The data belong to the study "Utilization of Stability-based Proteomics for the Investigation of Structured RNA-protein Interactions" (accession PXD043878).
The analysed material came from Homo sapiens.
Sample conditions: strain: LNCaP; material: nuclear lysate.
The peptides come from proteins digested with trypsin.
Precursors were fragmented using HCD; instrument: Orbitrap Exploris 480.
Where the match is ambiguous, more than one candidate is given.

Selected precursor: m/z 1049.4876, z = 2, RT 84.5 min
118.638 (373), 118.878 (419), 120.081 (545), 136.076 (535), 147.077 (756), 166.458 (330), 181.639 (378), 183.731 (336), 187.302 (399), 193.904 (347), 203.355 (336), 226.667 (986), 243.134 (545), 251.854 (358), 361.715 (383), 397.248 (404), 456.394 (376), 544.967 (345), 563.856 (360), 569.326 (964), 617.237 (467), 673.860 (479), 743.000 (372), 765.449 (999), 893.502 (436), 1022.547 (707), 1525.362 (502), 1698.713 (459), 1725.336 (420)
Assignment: (tmtpro)-TYPVQEYFLEDC(mmts)IQ (0.80)
Fragment annotation:
ion	m/z
imm. F	120.08
imm. Y	136.08
y1	147.08
y2-17	243.13
b2	569.33
b4	765.45
b5	893.50
b6	1022.55